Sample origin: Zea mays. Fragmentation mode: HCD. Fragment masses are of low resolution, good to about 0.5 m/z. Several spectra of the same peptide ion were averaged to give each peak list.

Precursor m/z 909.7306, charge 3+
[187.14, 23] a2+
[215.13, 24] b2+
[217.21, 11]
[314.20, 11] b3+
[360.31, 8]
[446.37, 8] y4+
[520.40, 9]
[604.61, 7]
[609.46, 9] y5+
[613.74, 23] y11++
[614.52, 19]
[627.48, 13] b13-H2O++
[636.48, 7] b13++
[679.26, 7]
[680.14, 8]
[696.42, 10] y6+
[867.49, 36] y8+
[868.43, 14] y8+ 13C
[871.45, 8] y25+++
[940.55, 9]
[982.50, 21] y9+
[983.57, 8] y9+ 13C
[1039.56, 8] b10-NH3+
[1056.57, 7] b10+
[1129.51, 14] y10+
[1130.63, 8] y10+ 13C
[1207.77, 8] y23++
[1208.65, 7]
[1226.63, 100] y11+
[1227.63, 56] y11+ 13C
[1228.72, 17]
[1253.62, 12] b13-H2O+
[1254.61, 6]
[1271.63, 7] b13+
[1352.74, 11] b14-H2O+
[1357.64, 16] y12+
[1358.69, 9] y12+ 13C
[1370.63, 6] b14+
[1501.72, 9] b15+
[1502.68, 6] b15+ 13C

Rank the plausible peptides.
#1 DVVSEGM(ox)GHQAGSVMPFDGNSYSSPR (0.99)

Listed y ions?
y4, y5, y6, y8, y9, y10, y11, y12, y23 and y25.

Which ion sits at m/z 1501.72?
The peak at m/z 1501.72 belongs to b15+, i.e. the first 15 residues (DVVSEGMGHQAGSVM), charge 1+.